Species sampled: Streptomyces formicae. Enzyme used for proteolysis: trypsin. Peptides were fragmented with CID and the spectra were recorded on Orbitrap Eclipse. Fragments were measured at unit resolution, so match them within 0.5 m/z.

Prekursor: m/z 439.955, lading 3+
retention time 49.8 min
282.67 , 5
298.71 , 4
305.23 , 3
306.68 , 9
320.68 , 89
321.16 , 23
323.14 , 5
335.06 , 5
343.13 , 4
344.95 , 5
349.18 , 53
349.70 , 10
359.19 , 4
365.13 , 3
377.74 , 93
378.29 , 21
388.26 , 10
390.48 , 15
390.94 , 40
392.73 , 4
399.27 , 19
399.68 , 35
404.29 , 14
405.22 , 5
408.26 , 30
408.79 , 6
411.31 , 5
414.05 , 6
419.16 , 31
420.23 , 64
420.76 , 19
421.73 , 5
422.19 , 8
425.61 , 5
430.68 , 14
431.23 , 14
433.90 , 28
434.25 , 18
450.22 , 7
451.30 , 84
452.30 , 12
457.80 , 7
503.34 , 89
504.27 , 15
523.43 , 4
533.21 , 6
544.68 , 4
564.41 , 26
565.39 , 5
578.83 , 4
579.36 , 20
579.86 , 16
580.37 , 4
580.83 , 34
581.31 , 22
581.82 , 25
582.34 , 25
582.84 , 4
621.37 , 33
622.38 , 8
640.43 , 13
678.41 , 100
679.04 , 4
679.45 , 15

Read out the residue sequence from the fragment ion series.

The 3+ precursor at m/z 439.955 corresponds to a neutral mass of 1316.843 Da.

Stepping through the y ions from the C-terminus, beginning from water plus a proton (19.018):
y1 451.30: +432.28 = K(+304.21)
y2 564.41: +113.11 = L/I
y3 621.37: +56.96 = G
y4 678.41: +57.04 = G
End of the y ladder to MH+: 639.44 = a gap of unknown composition

Reading from the N-terminal end, the b series starts at a proton (1.007):
b1 404.29: +403.28 = V with the terminal +304.21
b2 503.34: +99.05 = V
b3 640.43: +137.09 = H

Peptide: (+304.21)-VVHGGLK(+304.21) | calculated mass: 1316.843 Da. Note that the steps do not separate L from I.

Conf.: 0.99
Assignments: 451.30 = y1+ +K(+304.21), 564.41 = y2+ +L, 621.37 = y3+ +G, 678.41 = y4+ +G, 408.26 = y5++ +H, 457.80 = y6++ +V, 404.29 = b1+ +(+304.21)-V, 503.34 = b2+ +V, 640.43 = b3+ +H, 320.68 = b3++, 349.18 = b4++ +G, 377.74 = b5++ +G, 405.22 = b1+ M+1, 452.30 = y1+ M+1, 504.27 = b2+ M+1, 565.39 = y2+ M+1